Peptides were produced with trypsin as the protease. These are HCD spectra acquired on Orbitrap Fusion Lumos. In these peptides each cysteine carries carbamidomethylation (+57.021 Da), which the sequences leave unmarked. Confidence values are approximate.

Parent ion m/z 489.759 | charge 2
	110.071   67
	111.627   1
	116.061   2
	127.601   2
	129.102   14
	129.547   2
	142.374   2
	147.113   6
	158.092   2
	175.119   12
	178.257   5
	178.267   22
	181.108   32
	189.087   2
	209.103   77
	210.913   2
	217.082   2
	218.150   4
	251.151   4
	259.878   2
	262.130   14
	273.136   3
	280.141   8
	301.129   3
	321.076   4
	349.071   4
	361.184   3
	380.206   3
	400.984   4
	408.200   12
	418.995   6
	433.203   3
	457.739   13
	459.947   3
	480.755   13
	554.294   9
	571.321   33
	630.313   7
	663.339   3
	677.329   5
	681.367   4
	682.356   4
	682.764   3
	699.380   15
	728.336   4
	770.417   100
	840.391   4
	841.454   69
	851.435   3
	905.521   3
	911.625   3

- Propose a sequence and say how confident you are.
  {"HAAQPLGER": "99%"}

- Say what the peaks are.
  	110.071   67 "H immonium"
	111.627   1 "none"
	116.061   2 "none"
	127.601   2 "none"
	129.102   14 "none"
	129.547   2 "none"
	142.374   2 "none"
	147.113   6 "none"
	158.092   2 "y1-NH3"
	175.119   12 "y1"
	178.257   5 "none"
	178.267   22 "none"
	181.108   32 "a2"
	189.087   2 "none"
	209.103   77 "b2"
	210.913   2 "none"
	217.082   2 "none"
	218.150   4 "none"
	251.151   4 "none"
	259.878   2 "none"
	262.130   14 "b3-H2O"
	273.136   3 "none"
	280.141   8 "b3"
	301.129   3 "none"
	321.076   4 "none"
	349.071   4 "none"
	361.184   3 "y3"
	380.206   3 "a4"
	400.984   4 "none"
	408.200   12 "b4"
	418.995   6 "none"
	433.203   3 "none"
	457.739   13 "none"
	459.947   3 "none"
	480.755   13 "precursor-H2O++"
	554.294   9 "y5-NH3"
	571.321   33 "y5"
	630.313   7 "none"
	663.339   3 "none"
	677.329   5 "none"
	681.367   4 "y6-H2O"
	682.356   4 "y6-NH3"
	682.764   3 "none"
	699.380   15 "y6"
	728.336   4 "none"
	770.417   100 "y7"
	840.391   4 "none"
	841.454   69 "y8"
	851.435   3 "none"
	905.521   3 "none"
	911.625   3 "none"

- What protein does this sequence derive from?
  Ethanolamine-phosphate cytidylyltransferase (PCYT2, A0A096NTK3, Papio anubis), residues 377 to 385.

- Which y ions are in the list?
  y1, y3, y5, y6, y7 and y8.